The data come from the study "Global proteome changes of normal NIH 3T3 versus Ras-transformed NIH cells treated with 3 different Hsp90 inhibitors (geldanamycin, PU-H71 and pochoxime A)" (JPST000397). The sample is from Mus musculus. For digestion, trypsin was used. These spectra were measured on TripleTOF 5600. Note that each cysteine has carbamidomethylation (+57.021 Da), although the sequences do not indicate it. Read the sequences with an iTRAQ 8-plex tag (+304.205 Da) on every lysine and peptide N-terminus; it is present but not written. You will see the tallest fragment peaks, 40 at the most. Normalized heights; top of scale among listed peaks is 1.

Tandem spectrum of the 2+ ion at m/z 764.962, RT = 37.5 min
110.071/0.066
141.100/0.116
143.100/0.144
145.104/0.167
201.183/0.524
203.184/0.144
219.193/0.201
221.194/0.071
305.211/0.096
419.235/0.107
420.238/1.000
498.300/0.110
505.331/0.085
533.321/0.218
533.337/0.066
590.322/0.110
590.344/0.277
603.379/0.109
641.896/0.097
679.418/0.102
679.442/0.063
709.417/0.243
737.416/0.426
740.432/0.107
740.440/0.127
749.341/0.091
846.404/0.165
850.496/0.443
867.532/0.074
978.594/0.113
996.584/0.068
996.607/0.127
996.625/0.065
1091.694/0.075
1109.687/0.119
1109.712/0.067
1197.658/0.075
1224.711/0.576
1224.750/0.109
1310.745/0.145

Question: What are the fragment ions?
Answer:
305.21	whole tag
420.24	b1
505.33	a2
533.32	b2
590.34	b3
641.90	b6++
679.42	y3
709.42	a4
737.42	b4
850.50	b5
978.59	y6-H2O
996.61	y6
1109.69	y7

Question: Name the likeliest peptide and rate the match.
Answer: DIGFIKLD
Certainty: secure, 99%
Alternatives: none

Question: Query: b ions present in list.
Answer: b1, b2, b3, b4, b5 and b6.